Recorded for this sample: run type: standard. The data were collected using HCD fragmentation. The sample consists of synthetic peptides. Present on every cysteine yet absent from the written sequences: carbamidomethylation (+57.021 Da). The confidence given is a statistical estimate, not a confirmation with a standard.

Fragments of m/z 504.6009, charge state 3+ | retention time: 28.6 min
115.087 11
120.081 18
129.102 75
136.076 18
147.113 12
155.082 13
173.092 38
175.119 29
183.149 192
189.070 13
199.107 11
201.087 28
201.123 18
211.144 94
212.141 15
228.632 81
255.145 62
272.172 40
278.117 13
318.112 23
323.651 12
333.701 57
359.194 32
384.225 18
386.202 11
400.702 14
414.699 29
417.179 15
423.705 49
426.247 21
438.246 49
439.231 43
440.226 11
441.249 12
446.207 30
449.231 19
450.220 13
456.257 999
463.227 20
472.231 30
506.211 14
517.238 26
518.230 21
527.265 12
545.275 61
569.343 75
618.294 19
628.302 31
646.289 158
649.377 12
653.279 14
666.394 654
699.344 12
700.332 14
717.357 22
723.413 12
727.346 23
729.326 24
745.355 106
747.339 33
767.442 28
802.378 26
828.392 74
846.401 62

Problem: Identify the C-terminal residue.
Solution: Residue: arginine (R).

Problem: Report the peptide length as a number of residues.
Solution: Its length is 14 residues.

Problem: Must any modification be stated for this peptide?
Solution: No, nothing to report.

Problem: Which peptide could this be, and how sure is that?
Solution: AEKGMEVTPLPSPR
Reliability: near certain

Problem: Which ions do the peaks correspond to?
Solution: 175.119 y1 | 272.172 y2 | 456.257 y4 | 228.632 y4(2+) | 569.343 y5 | 666.394 y6 | 333.701 y6(2+) | 767.442 y7 | 384.225 y7(2+) | 201.087 b2 | 386.202 b4 | 646.289 b6 | 745.355 b7 | 846.401 b8 | 423.705 b8(2+) | 472.231 b9(2+) | 255.145 y2-NH3 | 438.246 y4-H2O | 439.231 y4-NH3 | 727.346 b7-H2O | 828.392 b8-H2O | 414.699 b8-H2O(2+) | 463.227 b9-H2O(2+) | 173.092 a2 | 618.294 a6 | 717.357 a7 | 183.149 int PL-CO | 189.070 int GM | 199.107 int TP | 201.123 int VT | 211.144 int PL | 318.112 int GME | 417.179 int GMEV | 446.207 int EKGM

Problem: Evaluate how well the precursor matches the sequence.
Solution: Theoretical m/z 504.6011; mass error -0.3 ppm.

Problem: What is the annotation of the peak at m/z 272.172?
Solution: At m/z 272.172 the ion is y2, which denotes the last 2 residues (PR), charge 1+.

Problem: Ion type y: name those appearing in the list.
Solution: y1, y2, y4, y5, y6 and y7.